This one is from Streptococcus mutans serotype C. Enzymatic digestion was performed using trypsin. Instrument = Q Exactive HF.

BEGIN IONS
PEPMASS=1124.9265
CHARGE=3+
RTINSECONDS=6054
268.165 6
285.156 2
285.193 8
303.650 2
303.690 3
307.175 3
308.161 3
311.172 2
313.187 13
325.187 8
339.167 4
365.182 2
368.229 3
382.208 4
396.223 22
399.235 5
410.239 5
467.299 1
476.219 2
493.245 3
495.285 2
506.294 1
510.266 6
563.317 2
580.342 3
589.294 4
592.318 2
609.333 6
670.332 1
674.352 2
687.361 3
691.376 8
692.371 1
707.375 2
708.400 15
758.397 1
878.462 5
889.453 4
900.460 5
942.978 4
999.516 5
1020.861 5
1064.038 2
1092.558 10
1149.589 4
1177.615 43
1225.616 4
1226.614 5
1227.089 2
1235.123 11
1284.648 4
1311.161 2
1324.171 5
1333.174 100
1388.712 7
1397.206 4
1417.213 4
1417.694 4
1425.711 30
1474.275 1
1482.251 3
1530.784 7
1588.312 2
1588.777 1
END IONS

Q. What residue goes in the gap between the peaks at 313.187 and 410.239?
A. The peaks are 97.052 apart, matching proline (P) with residue mass 97.053.

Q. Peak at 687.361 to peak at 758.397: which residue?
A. Between the peaks lies a gap of 71.036, matching alanine (A), for which the residue mass is 71.037.

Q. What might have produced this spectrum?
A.
- VVNPLGQPVDGLGEIETTATRPVEAAAPGVMQR, probability 99%

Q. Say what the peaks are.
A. 268.17 int(PLG) | 285.19 a3 | 311.17 int(VNP) | 313.19 b3 | 325.19 int(NPL) | 382.21 int(NPLG) | 396.22 int(PLGQ) | 410.24 b4 | 506.29 b5-NH3 | 563.32 b6-NH3 | 580.34 b6 | 670.33 y6-NH3 | 687.36 y6 | 691.38 y13^2 | 708.40 b7 | 758.40 y7 | 878.46 y17^2 | 900.46 y9 | 942.98 y18^2 | 999.52 y19^2 | 1020.86 y30^3 | 1064.04 y20^2 | 1092.56 y21^2 | 1177.62 y23^2 | 1225.62 y12 | 1226.61 y24-NH3^2 | 1235.12 y24^2 | 1284.65 y25^2 | 1324.17 y26-H2O^2 | 1333.17 y26^2 | 1388.71 y27-NH3^2 | 1397.21 y27^2 | 1417.21 y28-NH3^2 | 1425.71 y28^2 | 1482.25 y29^2 | 1530.78 y30^2